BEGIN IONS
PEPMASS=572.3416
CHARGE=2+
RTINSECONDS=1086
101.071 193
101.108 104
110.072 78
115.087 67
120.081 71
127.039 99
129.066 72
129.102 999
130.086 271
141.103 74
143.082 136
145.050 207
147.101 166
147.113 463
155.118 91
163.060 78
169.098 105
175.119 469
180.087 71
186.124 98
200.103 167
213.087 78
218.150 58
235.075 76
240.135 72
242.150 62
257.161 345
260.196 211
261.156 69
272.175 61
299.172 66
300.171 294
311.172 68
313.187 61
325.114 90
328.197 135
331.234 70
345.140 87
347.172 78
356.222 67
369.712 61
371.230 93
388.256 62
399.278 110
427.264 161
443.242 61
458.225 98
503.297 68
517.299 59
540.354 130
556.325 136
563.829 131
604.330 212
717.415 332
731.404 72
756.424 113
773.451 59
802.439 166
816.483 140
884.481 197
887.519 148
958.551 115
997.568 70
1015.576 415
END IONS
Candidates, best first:
#1 KGAAVLSEQIK | 0.99
Modified residues: none
Molecular formula: C50H90N14O16
Error: +2.4 ppm
Share of listed intensity explained: 67%
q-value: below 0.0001
Organism: Chlamydomonas reinhardtii
Neutral mass: 1142.669 Da
Order not shown by the fragments: none
Fragment annotation: 147.113 [y1+]; 260.196 [y2+]; 388.256 [y3+]; 517.299 [y4+]; 604.330 [y5+]; 717.415 [y6+]; 816.483 [y7+]; 887.519 [y8+]; 958.551 [y9+]; 1015.576 [y10+]; 186.124 [b2+]; 257.161 [b3+]; 328.197 [b4+]; 427.264 [b5+]; 540.354 [b6+]; 756.424 [b8+]; 884.481 [b9+]; 997.568 [b10+]; 129.102 [y1-H2O+]; 130.086 [y1-NH3+]; 371.230 [y3-NH3+]; 169.098 [b2-NH3+]; 240.135 [b3-NH3+]; 311.172 [b4-NH3+]; 369.712 [b8-H2O++]; 101.108 [a1+]; 563.829 [prec-NH3++]; 115.087 [internal-AA-CO]; 129.066 [internal-GA]; 143.082 [internal-AA]; 200.103 [internal-GAA]; 242.150 [internal-QI]; 299.172 [internal-GAAV]; 345.140 [internal-SEQ]; 458.225 [internal-LSEQ]; 101.071 [imm Q]

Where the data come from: This sample is of Chlamydomonas reinhardtii origin. The digestion used trypsin. The measurements used Q Exactive HF as the mass spectrometer and HCD for fragmentation.